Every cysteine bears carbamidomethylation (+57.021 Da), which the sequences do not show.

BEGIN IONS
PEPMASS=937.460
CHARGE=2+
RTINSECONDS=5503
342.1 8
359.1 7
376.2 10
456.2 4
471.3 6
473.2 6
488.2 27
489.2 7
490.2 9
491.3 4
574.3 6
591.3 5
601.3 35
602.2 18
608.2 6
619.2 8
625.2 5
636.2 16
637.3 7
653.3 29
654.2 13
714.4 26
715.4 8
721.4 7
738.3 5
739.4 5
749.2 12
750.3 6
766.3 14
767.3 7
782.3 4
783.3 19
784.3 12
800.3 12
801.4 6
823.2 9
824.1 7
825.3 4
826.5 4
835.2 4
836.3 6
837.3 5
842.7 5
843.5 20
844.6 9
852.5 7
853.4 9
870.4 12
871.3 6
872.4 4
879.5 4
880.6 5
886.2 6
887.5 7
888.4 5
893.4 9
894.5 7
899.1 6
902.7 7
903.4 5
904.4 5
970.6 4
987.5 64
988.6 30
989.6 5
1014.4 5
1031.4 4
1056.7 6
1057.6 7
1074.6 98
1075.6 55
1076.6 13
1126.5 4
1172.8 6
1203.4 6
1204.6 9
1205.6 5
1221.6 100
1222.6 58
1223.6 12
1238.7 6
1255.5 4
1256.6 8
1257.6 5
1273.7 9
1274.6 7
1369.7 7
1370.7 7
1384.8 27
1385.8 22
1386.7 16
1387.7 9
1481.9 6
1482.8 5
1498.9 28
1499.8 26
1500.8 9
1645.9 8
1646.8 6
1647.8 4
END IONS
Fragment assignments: 488.2: y4 | 601.3: y5 +I | 714.4: y6 +I | 843.5: y7 +E | 987.5: y9 +GS | 1074.6: y10 +S | 1221.6: y11 +F | 1384.8: y12 +Y | 1498.9: y13 +N | 1645.9: y14 +F | 880.6: y15^2 +N | 376.2: b3 +NNF | 490.2: b4 +N | 653.3: b5 +Y | 800.3: b6 +F | 887.5: b7 +S | 1031.4: b9 +GS | 1273.7: b11 +EI | 471.3: y4-NH3 | 826.5: y7-NH3 | 970.6: y9-NH3 | 1057.6: y10-NH3 | 1204.6: y11-NH3 | 359.1: b3-NH3 | 473.2: b4-NH3 | 636.2: b5-NH3 | 782.3: b6-H2O | 783.3: b6-NH3 | 870.4: b7-NH3 | 1014.4: b9-NH3 | 1255.5: b11-H2O | 1256.6: b11-NH3 | 625.2: a5 | 489.2: y4+i | 602.2: y5+i | 637.3: b5-NH3+i | 654.2: b5+i | 715.4: y6+i | 784.3: b6-NH3+i | 801.4: b6+i | 844.6: y7+i | 871.3: b7-NH3+i | 888.4: b7+i | 988.6: y9+i | 1075.6: y10+i | 1205.6: y11-NH3+i | 1222.6: y11+i | 1257.6: b11-NH3+i | 1274.6: b11+i | 1385.8: y12+i | 1499.8: y13+i | 1646.8: y14+i
Best match: NNFNYFSGSEIINNLK, 99%
Molecular formula: C84H124N22O27; Calculated monoisotopic mass: 1872.9006 Da; Explained intensity: 74%; Backbone bonds with an ion: 11 of 15; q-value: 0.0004; Source protein: Uncharacterized protein (mhp279, Q601C3); Taxon: Mesomycoplasma hyopneumoniae; Measured neutral mass: 1872.905 Da

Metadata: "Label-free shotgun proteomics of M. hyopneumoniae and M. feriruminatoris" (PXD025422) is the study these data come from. Species listed for the study: Mesomycoplasma hyopneumoniae 232 and Mycoplasma feriruminatoris. Experimental condition: strain: 232; material: cells; medium: Hayflick medium without glucose with 0.5% sodium pyruvate; time: 48 h growth. Proteolysis was carried out with trypsin. Which instrument and fragmentation? LTQ Orbitrap Velos and CID. Expect fragment mass errors of up to 0.5 m/z.